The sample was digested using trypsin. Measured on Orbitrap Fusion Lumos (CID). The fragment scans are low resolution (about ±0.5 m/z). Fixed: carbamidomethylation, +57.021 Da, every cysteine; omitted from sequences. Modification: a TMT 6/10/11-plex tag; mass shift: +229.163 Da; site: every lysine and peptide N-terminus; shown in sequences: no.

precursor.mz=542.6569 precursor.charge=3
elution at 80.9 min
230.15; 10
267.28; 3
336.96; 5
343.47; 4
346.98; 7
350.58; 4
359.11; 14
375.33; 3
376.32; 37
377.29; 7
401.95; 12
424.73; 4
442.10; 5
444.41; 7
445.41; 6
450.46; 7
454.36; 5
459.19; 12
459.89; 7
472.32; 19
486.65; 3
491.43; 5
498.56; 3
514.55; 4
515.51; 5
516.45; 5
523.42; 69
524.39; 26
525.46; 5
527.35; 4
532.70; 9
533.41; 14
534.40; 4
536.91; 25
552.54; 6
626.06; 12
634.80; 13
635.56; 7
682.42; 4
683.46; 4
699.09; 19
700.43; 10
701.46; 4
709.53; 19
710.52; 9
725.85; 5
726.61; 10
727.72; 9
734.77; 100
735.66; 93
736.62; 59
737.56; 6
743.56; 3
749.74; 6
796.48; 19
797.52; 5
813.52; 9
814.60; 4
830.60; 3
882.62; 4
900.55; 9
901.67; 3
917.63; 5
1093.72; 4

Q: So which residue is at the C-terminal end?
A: Residue: lysine (K).

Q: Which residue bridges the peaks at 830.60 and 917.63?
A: The interval measures 87.03 and matches serine (S), residue mass 87.03.

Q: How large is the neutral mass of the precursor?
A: That works out to 1624.949 Da: (m/z − 1.00728) × 3.

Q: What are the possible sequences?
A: FRPSLSWFK (99%)

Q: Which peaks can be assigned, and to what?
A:
ion	m/z
y1	376.32
y2	523.42
y3	709.53
y4	796.48
y7	1093.72
b2	533.41
b2(2+)	267.28
b4(2+)	359.11
b5	830.60
b6	917.63
b6(2+)	459.19
b7(2+)	552.54
b8(2+)	626.06
b4-NH3	700.43
b5-NH3	813.52
b6-NH3	900.55
precursor-H2O(3+)	536.91
y2 isotope	524.39
b2 isotope	534.40
b4-NH3 isotope	701.46
y3 isotope	710.52
y4 isotope	797.52
b5-NH3 isotope	814.60
b6-NH3 isotope	901.67

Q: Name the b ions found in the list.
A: b2, b4, b5, b6, b7 and b8.

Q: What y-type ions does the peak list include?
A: y1, y2, y3, y4 and y7.